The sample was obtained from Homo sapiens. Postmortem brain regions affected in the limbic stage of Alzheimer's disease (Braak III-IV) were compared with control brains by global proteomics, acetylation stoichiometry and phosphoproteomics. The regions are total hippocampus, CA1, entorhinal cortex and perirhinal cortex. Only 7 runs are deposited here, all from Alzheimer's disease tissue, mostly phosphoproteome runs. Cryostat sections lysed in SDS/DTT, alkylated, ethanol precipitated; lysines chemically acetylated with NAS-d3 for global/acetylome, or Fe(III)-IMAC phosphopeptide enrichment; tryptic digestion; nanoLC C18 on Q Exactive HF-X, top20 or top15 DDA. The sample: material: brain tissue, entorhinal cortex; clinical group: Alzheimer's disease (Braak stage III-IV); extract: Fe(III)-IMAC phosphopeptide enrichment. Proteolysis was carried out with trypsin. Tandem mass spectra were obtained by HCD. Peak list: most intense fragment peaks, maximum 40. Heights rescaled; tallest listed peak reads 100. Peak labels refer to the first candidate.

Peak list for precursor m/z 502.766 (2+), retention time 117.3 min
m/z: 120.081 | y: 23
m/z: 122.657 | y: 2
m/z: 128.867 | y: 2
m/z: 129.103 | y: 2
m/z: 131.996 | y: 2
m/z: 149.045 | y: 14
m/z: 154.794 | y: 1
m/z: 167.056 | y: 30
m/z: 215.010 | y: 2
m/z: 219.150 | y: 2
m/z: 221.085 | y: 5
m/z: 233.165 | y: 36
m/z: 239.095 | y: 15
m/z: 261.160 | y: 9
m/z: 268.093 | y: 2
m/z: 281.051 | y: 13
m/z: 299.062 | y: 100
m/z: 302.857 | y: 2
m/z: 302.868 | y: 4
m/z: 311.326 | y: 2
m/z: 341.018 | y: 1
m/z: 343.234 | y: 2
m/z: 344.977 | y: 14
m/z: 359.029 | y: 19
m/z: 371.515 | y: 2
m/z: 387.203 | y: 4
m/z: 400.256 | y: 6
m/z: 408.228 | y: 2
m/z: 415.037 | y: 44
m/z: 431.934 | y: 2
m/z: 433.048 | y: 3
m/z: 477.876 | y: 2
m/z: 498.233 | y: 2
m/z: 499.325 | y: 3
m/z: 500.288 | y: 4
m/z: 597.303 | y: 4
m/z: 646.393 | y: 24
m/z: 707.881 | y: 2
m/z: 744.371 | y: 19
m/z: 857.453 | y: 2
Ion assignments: 498.233 y4, 597.303 y5, 744.371 y6, 857.453 y7, 261.160 b2, 408.228 b3, 129.103 y1-H2O, 343.234 y3-H3PO4, 400.256 y4-H3PO4, 499.325 y5-H3PO4, 646.393 y6-H3PO4, 233.165 a2, 120.081 Imm-F
Putative IDs:
  FIFVGT(+79.97)LK: 0.99
Mods: phosphorylation on T6; Elemental formula: C47H74N9O13P; Explained intensity: 31%; Cleavages seen: 4 of 7; Protein match: OTU domain-containing protein 7B (OTUD7B, Q6GQQ9); Taxon: Homo sapiens; Measured neutral mass: 1003.517 Da; Residues whose order the peaks leave open: G5-K8